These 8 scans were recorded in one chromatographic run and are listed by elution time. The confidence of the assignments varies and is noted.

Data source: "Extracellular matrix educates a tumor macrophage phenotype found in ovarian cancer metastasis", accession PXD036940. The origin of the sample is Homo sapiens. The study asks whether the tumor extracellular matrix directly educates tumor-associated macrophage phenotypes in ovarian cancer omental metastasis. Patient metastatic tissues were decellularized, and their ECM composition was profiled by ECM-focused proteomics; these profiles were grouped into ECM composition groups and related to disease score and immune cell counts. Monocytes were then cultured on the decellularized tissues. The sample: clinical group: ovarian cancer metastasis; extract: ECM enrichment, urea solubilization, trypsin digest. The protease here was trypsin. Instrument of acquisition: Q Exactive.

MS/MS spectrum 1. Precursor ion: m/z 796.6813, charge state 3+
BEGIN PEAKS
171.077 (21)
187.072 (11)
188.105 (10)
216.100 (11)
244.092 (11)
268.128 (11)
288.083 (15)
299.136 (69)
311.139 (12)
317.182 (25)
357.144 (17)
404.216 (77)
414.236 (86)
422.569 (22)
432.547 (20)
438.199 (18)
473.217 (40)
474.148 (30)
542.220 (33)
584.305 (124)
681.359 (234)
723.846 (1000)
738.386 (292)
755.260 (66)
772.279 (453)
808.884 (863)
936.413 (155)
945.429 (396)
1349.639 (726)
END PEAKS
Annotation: 171.077 -> internal P[Oxidation]G; 187.072 -> b2; 268.128 -> internal P[Oxidation]GP; 288.083 -> internal DGD; 299.136 -> internal P[Oxidation]GQ; 317.182 -> y3; 414.236 -> y4; 438.199 -> internal P[Oxidation]GPP[Oxidation]G; 474.148 -> b5; 584.305 -> y6; 681.359 -> y7; 723.846 -> y16++; 738.386 -> y8; 772.279 -> b8; 808.884 -> y18++; 1349.639 -> y15
Top candidate: GEDGDP[Oxidation]GQP[Oxidation]GPP[Oxidation]GPSGEAGPP[Oxidation]GPP[Oxidation]GK - speculative

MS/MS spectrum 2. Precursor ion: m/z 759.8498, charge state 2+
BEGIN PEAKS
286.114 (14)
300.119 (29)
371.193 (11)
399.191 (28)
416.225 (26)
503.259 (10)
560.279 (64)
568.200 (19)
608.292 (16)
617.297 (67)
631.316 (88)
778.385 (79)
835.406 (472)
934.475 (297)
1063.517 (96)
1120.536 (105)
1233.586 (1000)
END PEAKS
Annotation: 286.114 -> b3; 300.119 -> internal P[Oxidation]GE; 416.225 -> y4; 503.259 -> y5; 560.279 -> y6; 568.200 -> b6-NH3; 608.292 -> y13-H2O++; 617.297 -> y13++; 631.316 -> y7; 778.385 -> y8; 835.406 -> y9; 934.475 -> y10; 1063.517 -> y11; 1120.536 -> y12; 1233.586 -> y13
Top candidate: NGNP[Oxidation]GEVGFAGSP[Oxidation]GAR - fair

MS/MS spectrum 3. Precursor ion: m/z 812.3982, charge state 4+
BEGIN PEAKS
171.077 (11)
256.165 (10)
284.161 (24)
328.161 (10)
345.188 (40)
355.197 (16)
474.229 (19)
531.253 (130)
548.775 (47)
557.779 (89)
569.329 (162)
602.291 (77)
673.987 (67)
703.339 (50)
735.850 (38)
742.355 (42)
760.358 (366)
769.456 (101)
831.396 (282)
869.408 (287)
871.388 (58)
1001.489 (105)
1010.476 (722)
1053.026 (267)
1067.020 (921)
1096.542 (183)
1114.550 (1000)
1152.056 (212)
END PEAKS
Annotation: 171.077 -> internal P[Oxidation]G; 284.161 -> internal GLP[Oxidation]; 328.161 -> y3-NH3; 345.188 -> y3; 355.197 -> internal P[Oxidation]GLA; 474.229 -> y4; 531.253 -> y5; 548.775 -> y12-H2O++; 557.779 -> y12++; 602.291 -> y6; 673.987 -> b22+++; 703.339 -> y7; 735.850 -> b16++; 742.355 -> y8-H2O; 760.358 -> y8; 831.396 -> y9; 869.408 -> b19++; 871.388 -> b10; 1010.476 -> b22++; 1067.020 -> b23++; 1096.542 -> y12-H2O; 1114.550 -> y12; 1152.056 -> b25++
Top candidate: GESGKP[Oxidation]GANGLSGERGPP[Oxidation]GPQGLP[Oxidation]GLAGTAGEP[Oxidation]GR - speculative

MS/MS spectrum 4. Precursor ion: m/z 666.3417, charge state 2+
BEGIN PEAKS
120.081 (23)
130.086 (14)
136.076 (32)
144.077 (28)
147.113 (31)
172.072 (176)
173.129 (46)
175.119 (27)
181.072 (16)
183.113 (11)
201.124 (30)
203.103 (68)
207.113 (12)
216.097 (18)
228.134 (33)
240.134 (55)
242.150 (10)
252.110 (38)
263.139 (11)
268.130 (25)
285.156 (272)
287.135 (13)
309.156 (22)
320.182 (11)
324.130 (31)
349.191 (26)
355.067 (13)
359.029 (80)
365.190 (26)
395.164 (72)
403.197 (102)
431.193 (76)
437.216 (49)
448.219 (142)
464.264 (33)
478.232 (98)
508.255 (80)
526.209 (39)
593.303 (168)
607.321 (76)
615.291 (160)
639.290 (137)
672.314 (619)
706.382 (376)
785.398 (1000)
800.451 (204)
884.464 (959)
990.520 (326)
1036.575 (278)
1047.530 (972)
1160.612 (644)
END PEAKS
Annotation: 130.086 -> y1-NH3; 136.076 -> Y immonium; 144.077 -> a1; 147.113 -> y1; 172.072 -> b1; 263.139 -> internal YV; 268.130 -> b2-NH3; 285.156 -> b2; 324.130 -> internal GHE; 349.191 -> y3; 395.164 -> internal GHEA; 431.193 -> b3-NH3; 437.216 -> internal LGHE; 448.219 -> b3; 478.232 -> y4; 615.291 -> y5; 672.314 -> y6; 785.398 -> y7; 884.464 -> y8; 1047.530 -> y9; 1160.612 -> y10
Top candidate: [Carbamyl]-QLYVLGHEAMK - good
Mods: carbamylation on the N-terminus
Monoisotopic mass: 1330.6704 Da
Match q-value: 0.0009

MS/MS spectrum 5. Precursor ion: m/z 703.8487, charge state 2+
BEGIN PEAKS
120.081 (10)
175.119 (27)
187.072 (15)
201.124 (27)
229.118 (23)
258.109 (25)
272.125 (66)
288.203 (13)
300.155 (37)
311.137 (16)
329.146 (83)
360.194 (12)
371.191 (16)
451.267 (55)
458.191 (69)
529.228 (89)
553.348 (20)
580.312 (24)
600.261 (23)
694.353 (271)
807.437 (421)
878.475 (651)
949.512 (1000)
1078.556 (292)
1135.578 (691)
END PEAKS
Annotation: 175.119 -> y1; 187.072 -> internal GE; 258.109 -> internal GEA; 272.125 -> b2; 288.203 -> y2; 300.155 -> internal LGE; 311.137 -> b3-H2O; 329.146 -> b3; 371.191 -> internal LGEA; 451.267 -> y3; 458.191 -> b4; 529.228 -> b5; 580.312 -> y4; 600.261 -> b6; 694.353 -> y5; 807.437 -> y6; 878.475 -> y7; 949.512 -> y8; 1078.556 -> y9; 1135.578 -> y10
Top candidate: [Carbamyl]-DLGEAALNEYLR - fair

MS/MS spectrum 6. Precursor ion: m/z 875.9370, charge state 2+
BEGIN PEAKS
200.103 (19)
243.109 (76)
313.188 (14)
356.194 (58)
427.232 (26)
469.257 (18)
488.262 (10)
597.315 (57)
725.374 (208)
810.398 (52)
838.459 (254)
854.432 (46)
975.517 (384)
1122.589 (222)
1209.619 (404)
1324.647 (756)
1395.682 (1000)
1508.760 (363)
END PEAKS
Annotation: 243.109 -> b2; 313.188 -> internal QLA; 356.194 -> b3; 427.232 -> b4; 469.257 -> y3; 488.262 -> y7++; 597.315 -> y4; 725.374 -> y5; 810.398 -> y13-NH3++; 838.459 -> y6; 975.517 -> y7; 1122.589 -> y8; 1209.619 -> y9; 1324.647 -> y10; 1395.682 -> y11; 1508.760 -> y12
Top candidate: [Carbamyl]-AQLADSFHLQQFFR - fair

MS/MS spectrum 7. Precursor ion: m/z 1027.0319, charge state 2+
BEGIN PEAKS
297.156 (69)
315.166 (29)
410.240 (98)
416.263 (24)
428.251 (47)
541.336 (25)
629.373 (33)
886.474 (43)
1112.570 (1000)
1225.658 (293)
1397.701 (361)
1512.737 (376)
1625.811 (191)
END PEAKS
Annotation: 297.156 -> b3-H2O; 315.166 -> b3; 410.240 -> b4-H2O; 416.263 -> y3; 428.251 -> b4; 541.336 -> b5; 629.373 -> y5; 886.474 -> y7; 1112.570 -> y9; 1225.658 -> y10; 1397.701 -> y12; 1512.737 -> y13; 1625.811 -> y14
Top candidate: [Carbamyl]-GLTLLDGDLPEQENVLQR - good
Mods: carbamylation on the N-terminus
Monoisotopic mass: 2052.0487 Da
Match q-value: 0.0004

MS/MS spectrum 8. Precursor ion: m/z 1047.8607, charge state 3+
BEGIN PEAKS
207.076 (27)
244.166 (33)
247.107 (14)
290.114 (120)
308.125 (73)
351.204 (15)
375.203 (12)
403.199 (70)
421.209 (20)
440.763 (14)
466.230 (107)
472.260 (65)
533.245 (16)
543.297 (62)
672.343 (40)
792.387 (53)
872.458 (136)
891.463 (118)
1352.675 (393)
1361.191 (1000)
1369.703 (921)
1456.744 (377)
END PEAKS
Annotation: 207.076 -> b1; 244.166 -> y2; 290.114 -> b2-H2O; 308.125 -> b2; 351.204 -> internal PPGV; 375.203 -> y3; 403.199 -> b3-H2O; 421.209 -> b3; 466.230 -> internal PPGVD; 472.260 -> y4; 543.297 -> y5; 672.343 -> b6; 872.458 -> y8; 1352.675 -> y13-NH3; 1361.191 -> y27++; 1369.703 -> y13; 1456.744 -> y14
Top candidate: [Carbamyl]-YTLPPGVDPTQVSSSLSPEGTLTVEAPMPK - tentative